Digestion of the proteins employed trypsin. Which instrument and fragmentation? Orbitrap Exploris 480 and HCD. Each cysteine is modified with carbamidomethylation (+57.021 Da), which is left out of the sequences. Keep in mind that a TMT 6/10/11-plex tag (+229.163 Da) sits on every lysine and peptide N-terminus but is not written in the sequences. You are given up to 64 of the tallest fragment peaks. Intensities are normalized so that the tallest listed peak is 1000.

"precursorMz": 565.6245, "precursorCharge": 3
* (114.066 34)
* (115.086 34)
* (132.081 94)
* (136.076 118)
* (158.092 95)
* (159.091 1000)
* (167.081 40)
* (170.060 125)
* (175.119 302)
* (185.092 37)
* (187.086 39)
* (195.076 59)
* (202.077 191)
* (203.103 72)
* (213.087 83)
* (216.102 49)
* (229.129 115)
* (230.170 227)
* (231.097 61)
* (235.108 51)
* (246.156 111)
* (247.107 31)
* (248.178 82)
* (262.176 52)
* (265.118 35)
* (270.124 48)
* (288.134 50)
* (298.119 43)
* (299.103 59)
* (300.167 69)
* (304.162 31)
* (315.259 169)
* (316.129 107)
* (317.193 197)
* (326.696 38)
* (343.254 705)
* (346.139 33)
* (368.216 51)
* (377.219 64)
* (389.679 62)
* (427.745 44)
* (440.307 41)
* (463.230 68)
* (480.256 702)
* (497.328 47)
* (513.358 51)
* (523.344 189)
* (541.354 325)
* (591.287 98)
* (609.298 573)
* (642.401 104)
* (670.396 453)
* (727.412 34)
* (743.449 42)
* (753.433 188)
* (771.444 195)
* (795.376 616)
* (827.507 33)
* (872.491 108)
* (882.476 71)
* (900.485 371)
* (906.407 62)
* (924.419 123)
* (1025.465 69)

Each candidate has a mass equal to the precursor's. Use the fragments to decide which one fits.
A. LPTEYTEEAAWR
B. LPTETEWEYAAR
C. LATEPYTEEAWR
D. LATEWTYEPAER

Candidate B. Matches (b and y ions) = 6 for A, 14 for B, 2 for C and 3 for D.

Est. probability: 99%
Peak assignments:
imm. Y 136.08
y1-NH3 158.09
imm. W 159.09
y1 175.12
int(TE-CO) 203.10
int(TE-H2O) 213.09
y2-NH3 229.13
intact tag 230.17
int(TE) 231.10
int(YA) 235.11
y2 246.16
int(EW-CO) 288.13
int(EW-H2O) 298.12
y3-NH3 300.17
a1 315.26
int(EW) 316.13
y3 317.19
b1 343.25
y6-NH3²⁺ 389.68
b2 440.31
y4-NH3 463.23
y4 480.26
a3 513.36
b3-H2O 523.34
b3 541.35
y5-H2O 591.29
y5 609.30
a4 642.40
b4 670.40
a5 743.45
b5-H2O 753.43
b5 771.44
y6 795.38
a6 872.49
b6-H2O 882.48
b6 900.49
y7-H2O 906.41
y7 924.42
y8 1025.47